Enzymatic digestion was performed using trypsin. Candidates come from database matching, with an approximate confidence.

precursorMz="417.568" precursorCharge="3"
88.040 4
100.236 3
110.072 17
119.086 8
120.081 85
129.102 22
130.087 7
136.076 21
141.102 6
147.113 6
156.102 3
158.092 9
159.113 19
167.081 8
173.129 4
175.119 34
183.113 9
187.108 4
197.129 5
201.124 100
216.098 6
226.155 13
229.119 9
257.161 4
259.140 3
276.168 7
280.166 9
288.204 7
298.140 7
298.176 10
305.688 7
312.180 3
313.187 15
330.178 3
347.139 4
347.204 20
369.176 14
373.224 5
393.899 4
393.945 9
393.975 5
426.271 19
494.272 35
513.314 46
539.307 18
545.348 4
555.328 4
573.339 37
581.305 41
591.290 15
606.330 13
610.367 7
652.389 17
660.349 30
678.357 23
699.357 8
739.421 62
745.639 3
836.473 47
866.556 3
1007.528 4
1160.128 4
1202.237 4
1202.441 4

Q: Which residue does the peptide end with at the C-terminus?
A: It is arginine (R).

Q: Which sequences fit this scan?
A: KPSLFPSFATR
Confidence: very high, 99%

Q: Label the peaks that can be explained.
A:
120.08 imm. F
158.09 y1-NH3
173.13 SL-CO internal
175.12 y1
183.11 SL-H2O internal
201.12 SL internal
226.16 b2
259.14 y2-NH3
276.17 y2
280.17 PSL-H2O internal
298.18 PSL internal
313.19 b3
330.18 y3-NH3
347.20 y3
426.27 b4
494.27 y4
545.35 a5
555.33 b5-H2O
573.34 b5
581.31 y5
660.35 y6-H2O
678.36 y6
739.42 b7-H2O
1007.53 y9-H2O

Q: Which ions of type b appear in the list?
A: b2, b3, b4 and b5.

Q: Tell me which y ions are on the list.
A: y1, y2, y3, y4, y5 and y6.